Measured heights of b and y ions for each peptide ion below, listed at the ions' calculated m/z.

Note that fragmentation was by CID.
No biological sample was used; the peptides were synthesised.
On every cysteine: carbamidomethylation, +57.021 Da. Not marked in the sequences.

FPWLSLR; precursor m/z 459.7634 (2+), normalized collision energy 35
771.451 | 6 "y6"
674.398 | 59 "y5"
544.292 | 5 "b4"
488.319 | 23 "y4"
431.208 | 10 "b3"
386.229 | 100 "y6^2+"
375.235 | 21 "y3"
337.703 | 14 "y5^2+"
288.203 | 2 "y2"
245.128 | 13 "b2"
175.119 | 2 "y1"

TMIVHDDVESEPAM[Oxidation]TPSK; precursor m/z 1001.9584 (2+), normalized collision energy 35
1856.804 | 1 "b17"
1770.821 | 1 "y16"
1672.719 | 13 "b15"
1657.737 | 6 "y15"
1571.672 | 14 "b14"
1558.669 | 37 "y14"
1424.636 | 5 "b13"
1421.610 | 46 "y13"
1353.599 | 2 "b12"
1306.583 | 27 "y12"
1256.546 | 70 "b11"
1191.556 | 24 "y11"
1127.504 | 13 "b10"
1092.488 | 32 "y10"
1040.472 | 30 "b9"
963.445 | 29 "y9"
911.429 | 37 "b8"
885.914 | 21 "y16^2+"
876.413 | 11 "y8"
836.863 | 4 "b15^2+"
829.372 | 24 "y15^2+"
812.361 | 29 "b7"
779.838 | 49 "y14^2+"
747.371 | 100 "y7"
712.822 | 1 "b13^2+"
711.309 | 1 "y13^2+"
697.334 | 14 "b6"
596.282 | 3 "y11^2+"
582.307 | 15 "b5"
579.281 | 3 "y5"
564.255 | 3 "b10^2+"
445.248 | 2 "b4"
432.245 | 15 "y4"
346.180 | 7 "b3"
331.198 | 4 "y3"

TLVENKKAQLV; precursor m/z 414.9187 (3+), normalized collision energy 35
571.351 | 5 "y10^2+"
563.335 | 9 "b10^2+"
514.809 | 100 "y9^2+"
465.274 | 2 "y8^2+"
442.764 | 1 "b8^2+"
400.753 | 3 "y7^2+"
215.139 | 12 "b2"

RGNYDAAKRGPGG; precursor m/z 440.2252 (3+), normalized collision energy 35
748.337 | 3 "b7"
713.405 | 3 "y8"
677.300 | 8 "b6"
642.368 | 6 "y7"
622.318 | 2 "b12^2+"
606.263 | 42 "b5"
581.784 | 2 "y12^2+"
571.331 | 11 "y6"
553.273 | 1 "y11^2+"
545.281 | 3 "b10^2+"
516.770 | 4 "b9^2+"
496.251 | 2 "y10^2+"
491.236 | 6 "b4"
357.206 | 100 "y8^2+"
328.173 | 4 "b3"
321.688 | 15 "y7^2+"
287.135 | 2 "y4"
286.169 | 5 "y6^2+"

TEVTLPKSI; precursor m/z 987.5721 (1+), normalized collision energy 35
856.477 | 42 "b8"
769.445 | 5 "b7"
757.482 | 10 "y7"
658.413 | 15 "y6"
557.366 | 7 "y5"
544.298 | 7 "b5"
444.282 | 100 "y4"
431.214 | 4 "b4"
347.229 | 2 "y3"
330.166 | 2 "b3"

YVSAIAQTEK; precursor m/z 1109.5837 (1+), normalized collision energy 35
963.478 | 16 "b9"
946.520 | 8 "y9"
847.452 | 79 "y8"
834.436 | 14 "b8"
760.420 | 24 "y7"
733.388 | 20 "b7"
689.383 | 34 "y6"
605.329 | 18 "b6"
576.299 | 100 "y5"
534.292 | 20 "b5"
505.262 | 25 "y4"
421.208 | 6 "b4"
377.203 | 13 "y3"
350.171 | 4 "b3"

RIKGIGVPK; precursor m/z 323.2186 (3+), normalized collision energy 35
724.483 | 1 "b7"
625.414 | 1 "b6"
570.361 | 11 "y6"
568.393 | 3 "b5"
513.340 | 4 "y5"
455.309 | 21 "b4"
411.271 | 72 "b8^2+"
406.274 | 3 "y8^2+"
400.255 | 100 "y4"
398.287 | 86 "b3"
362.745 | 68 "b7^2+"
349.732 | 4 "y7^2+"
343.234 | 6 "y3"
285.684 | 7 "y6^2+"
284.700 | 39 "b5^2+"
257.173 | 11 "y5^2+"
244.166 | 56 "y2"
228.158 | 11 "b4^2+"
199.647 | 3 "b3^2+"
147.113 | 21 "y1"
135.600 | 4 "b2^2+"

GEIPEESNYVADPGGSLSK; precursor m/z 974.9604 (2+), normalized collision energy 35
1649.765 | 5 "y16"
1423.670 | 3 "y14"
1304.564 | 23 "b12"
1294.627 | 7 "y13"
1207.595 | 4 "y12"
1189.537 | 9 "b11"
1118.500 | 9 "b10"
1093.552 | 6 "y11"
1019.432 | 5 "b9"
946.450 | 1 "y18^2+"
930.489 | 15 "y10"
881.928 | 11 "y17^2+"
856.368 | 1 "b8"
831.421 | 18 "y9"
825.386 | 100 "y16^2+"
760.384 | 14 "y8"
742.325 | 2 "b7"
655.293 | 2 "b6"
645.357 | 47 "y7"